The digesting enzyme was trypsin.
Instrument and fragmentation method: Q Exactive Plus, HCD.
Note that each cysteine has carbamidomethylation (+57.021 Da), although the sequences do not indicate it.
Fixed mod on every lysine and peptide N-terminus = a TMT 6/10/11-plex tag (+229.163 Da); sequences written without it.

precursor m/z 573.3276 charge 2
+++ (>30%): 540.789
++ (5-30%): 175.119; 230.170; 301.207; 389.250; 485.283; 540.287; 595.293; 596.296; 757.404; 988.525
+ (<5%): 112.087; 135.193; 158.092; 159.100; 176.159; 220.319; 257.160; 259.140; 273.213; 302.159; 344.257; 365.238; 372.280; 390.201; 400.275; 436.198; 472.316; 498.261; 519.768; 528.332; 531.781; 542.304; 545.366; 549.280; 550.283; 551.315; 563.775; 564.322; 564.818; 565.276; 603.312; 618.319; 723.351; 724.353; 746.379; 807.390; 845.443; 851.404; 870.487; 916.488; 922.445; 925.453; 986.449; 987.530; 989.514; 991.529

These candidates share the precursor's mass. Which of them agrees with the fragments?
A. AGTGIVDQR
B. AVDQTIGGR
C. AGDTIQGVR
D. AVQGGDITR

Candidate D. Per candidate, the matched b and y ions number 4 for A, 5 for B, 3 for C and 10 for D.

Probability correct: 0.99
Fragment ions: y1 = 175.119, b6 = 757.404, y3 = 389.250, tag ion = 230.170, b1 = 301.207, y1-NH3 = 158.092, b2 = 400.275, y2-NH3 = 259.140, b3 = 528.332, b7 = 870.487, y8 = 845.443, y7 = 746.379, a1 = 273.213, imm. R-NH3 = 112.087, a2 = 372.280, y6 = 618.319, parent-NH3 2+ = 564.818, parent-H2O 2+ = 564.322